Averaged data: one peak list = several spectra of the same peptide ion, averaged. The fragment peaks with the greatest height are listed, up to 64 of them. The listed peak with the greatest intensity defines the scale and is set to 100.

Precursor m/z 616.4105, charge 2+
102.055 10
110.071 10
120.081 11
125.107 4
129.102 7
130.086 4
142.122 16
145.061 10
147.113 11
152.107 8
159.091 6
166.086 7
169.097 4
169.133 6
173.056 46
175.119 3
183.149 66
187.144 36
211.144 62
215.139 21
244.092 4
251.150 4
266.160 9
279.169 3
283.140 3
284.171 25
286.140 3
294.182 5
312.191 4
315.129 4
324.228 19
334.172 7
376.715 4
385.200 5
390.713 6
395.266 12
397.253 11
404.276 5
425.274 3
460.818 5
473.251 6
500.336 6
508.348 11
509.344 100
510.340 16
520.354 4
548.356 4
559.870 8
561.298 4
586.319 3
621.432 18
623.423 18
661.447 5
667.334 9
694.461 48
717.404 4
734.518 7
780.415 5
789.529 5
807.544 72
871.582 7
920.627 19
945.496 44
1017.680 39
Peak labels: imm. H (110.071); y_1-H2O+ (129.102); y_1-NH3+ (130.086); y_1+ (147.113); int PL-CO (183.149); a_2+ (187.144); int PL (211.144); b_2+ (215.139); int LH (251.150); y_2-H2O+ (266.160); y_2+ (284.171); b_3-H2O+ (294.182); b_3+ (312.191); int PLL (324.228); int PLLA (395.266); y_3+ (397.253); y_7++ (404.276); b_4+ (425.274); y_8++ (460.818); int PLLAI (508.348); y_9++ (509.344); y_4+ (510.340); b_5-H2O+ (520.354); y_10++ (559.870); int PLLAIL (621.432); y_5+ (623.423); y_6+ (694.461); y_7+ (807.544); y_8+ (920.627); y_9+ (1017.680)
Matches:
1) LTPLLAILLHK (confidence 99%)
Mods: none
Share of listed intensity explained: 70%
Cleavages seen: 10 of 10
Protein match: Uncharacterized protein YbiB (ybiB, P30177)
Protein positions: 97-107
Species: Escherichia coli

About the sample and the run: This sample is of Escherichia coli origin. How were the ions fragmented? By HCD.